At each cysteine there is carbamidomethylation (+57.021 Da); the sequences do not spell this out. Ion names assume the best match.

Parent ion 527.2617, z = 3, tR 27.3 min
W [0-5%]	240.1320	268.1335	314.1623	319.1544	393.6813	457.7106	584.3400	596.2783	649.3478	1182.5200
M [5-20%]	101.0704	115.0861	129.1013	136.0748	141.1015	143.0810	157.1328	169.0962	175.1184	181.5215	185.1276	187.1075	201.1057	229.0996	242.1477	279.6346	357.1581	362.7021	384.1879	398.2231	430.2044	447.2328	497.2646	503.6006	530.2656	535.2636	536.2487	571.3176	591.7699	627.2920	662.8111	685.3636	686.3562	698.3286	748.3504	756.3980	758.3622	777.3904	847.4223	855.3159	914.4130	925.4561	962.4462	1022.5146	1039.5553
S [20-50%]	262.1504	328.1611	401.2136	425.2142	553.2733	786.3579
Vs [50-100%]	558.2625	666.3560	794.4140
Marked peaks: 101.0704 immonium Q, 136.0748 immonium Y, 175.1184 y1, 201.1057 int(PM-28), 229.0996 int(PM), 242.1477 int(QL), 262.1504 y2, 268.1335 y4-18(2+), 279.6346 b5(2+), 319.1544 b6-18(2+), 328.1611 b6(2+), 357.1581 int(QPM), 393.6813 b7(2+), 425.2142 y3, 430.2044 b4, 457.7106 b8(2+), 530.2656 a5, 535.2636 y4-18, 536.2487 y4-17, 553.2733 y4, 558.2625 b5, 666.3560 y5, 758.3622 a7, 777.3904 y6-17, 786.3579 b7, 794.4140 y6, 914.4130 b8, 925.4561 y7, 1022.5146 y8
Interpretation: SRGEQPMQLQYSR (prob. 99%)
Modified residues: none
Chemical formula: C65H106N22O22S
Calculated monoisotopic mass: 1578.7573 Da
Precursor mass error: +3.8 ppm
Intensity explained: 65%
Bonds covered: 9 of 12
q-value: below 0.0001
Source protein: Serine-threonine phosophatase 2C (PP2C) (TGME49_231850, A0A125YZ64)
Order not fixed by the main ion series: S1-E4
Probably co-isolated: APDQKPSVANGLPER (3+, m/z 526.95): 169.0962 b2, 401.2136 y3, 571.3176 y5, 685.3636 y6, 756.3980 y7, 1039.5553 y10

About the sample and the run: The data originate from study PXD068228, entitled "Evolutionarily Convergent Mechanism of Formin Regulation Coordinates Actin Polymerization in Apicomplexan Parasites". Sampled organism(s): Toxoplasma gondii ME49. Sample conditions: strain: ME49; extract: in-gel tryptic digest. Proteolysis was carried out with trypsin. Spectra from Orbitrap Eclipse.